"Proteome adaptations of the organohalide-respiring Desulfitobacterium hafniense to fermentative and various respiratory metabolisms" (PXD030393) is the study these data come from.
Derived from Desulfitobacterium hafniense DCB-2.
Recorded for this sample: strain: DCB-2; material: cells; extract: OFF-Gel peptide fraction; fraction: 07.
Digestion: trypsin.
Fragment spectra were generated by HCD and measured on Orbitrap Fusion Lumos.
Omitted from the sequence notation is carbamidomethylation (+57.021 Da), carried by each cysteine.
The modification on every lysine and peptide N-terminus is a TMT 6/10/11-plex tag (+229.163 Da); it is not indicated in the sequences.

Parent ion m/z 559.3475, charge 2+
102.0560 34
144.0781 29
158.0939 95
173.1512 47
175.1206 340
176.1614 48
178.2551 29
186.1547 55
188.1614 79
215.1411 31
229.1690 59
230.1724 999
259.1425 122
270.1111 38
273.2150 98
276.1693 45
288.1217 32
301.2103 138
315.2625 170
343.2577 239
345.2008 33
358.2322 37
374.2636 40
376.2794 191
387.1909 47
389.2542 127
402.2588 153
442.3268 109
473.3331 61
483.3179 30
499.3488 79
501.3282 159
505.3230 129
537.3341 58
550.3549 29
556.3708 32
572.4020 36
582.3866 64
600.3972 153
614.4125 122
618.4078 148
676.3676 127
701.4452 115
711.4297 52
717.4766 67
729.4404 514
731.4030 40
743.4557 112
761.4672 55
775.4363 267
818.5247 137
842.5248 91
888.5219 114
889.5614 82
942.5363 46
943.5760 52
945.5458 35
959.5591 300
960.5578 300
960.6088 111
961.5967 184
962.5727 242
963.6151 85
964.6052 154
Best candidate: IVGTEITR (0.99)
PTMs: only the fixed ones; Monoisotopic mass: 1116.6706 Da; Error: +8.8 ppm; Intensity explained: 50%; Bonds covered: 7 of 7; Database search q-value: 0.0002; From protein: Formamidopyrimidine-DNA glycosylase (Dhaf_1266, B8G1A8); Protein positions: 23-30; Neutral mass: 1116.680 Da; Residues the ladder does not order: none
Fragment assignments: 102.0560 imm(E); 158.0939 y1-NH3; 175.1206 y1; 230.1724 tag ion; 259.1425 y2-NH3; 270.1111 int. GTE-H2O; 276.1693 y2; 288.1217 int. GTE; 315.2625 a1; 343.2577 b1; 387.1909 int. VGTE; 389.2542 y3; 442.3268 b2; 499.3488 b3; 572.4020 a4; 582.3866 b4-H2O; 600.3972 b4; 676.3676 y6; 701.4452 a5; 711.4297 b5-H2O; 729.4404 b5; 775.4363 y7; 842.5248 b6; 943.5760 b7